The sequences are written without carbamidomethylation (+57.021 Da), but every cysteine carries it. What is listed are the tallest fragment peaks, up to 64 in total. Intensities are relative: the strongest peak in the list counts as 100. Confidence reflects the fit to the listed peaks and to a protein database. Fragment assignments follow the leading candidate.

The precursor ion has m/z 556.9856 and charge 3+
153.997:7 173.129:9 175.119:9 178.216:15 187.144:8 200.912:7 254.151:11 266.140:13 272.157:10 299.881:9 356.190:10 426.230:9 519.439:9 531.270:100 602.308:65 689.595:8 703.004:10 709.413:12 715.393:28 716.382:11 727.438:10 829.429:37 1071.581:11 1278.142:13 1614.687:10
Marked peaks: 175.119: y1 +R, 531.270: y4 +PCV, 266.140: y4(2+), 602.308: y5 +A, 715.393: y6 +I, 829.429: y7 +N, 272.157: b3 +ISA, 727.438: b8, 254.151: b3-18, 173.129: a2
Match: ISALTIAGLNIAPCVR, highly likely
Modifications: only the fixed ones
Chemical formula: C73H129N21O21S
Theoretical neutral mass: 1667.9393 Da
Mass error: -2.6 ppm
Share of listed intensity explained: 66%
Organism: Homo sapiens
Neutral mass: 1667.935 Da

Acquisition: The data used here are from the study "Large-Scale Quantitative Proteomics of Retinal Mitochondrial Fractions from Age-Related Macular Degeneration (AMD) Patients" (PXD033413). organism=Homo sapiens. Sample conditions: material: retinal pigment epithelium, organelle-enriched fraction; clinical group: no AMD (Minnesota Grading System stage 1). Protease for the digest: trypsin. Measurements were performed with Orbitrap Fusion Lumos as the instrument.